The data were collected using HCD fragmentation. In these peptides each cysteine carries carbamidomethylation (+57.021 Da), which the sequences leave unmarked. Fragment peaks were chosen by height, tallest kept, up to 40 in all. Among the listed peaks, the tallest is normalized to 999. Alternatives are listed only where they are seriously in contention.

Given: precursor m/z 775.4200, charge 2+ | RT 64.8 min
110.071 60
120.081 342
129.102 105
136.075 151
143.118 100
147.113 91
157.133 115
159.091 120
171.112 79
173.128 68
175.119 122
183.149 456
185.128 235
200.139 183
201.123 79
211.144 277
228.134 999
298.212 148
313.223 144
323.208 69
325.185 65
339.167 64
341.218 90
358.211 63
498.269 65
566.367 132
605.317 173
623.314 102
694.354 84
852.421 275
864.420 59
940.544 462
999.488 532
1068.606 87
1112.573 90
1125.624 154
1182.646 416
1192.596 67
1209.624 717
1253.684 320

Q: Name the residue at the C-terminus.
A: Lysine, symbol K.

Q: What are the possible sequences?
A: GGIIPIFGTANYAQK (99%)

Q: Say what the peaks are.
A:
147.113,y1 +K
623.314,y5
694.354,y6 +A
852.421,y8 +GT
999.488,y9 +F
1112.573,y10 +I
1209.624,y11 +P
605.317,y11++
228.134,b3 +GGI
341.218,b4 +I
129.102,y1-H2O
1192.596,y11-NH3
323.208,b4-H2O
200.139,a3
313.223,a4
143.118,int. GI-CO
171.112,int. GI
183.149,int. IP-CO
211.144,int. IP
358.211,int. PIF
120.081,imm F
136.075,imm Y

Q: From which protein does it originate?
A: Immunoglobulin heavy variable 1-69D (IGHV1-69D, A0A0B4J2H0), residues 68 to 82 (shared; other genes: 1).

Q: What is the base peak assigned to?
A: The peak at m/z 228.134 belongs to b3, i.e. the first 3 residues (GGI), charge 1+.

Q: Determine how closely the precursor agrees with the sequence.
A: From the calculated m/z, 775.4223, an error of -3.0 ppm follows.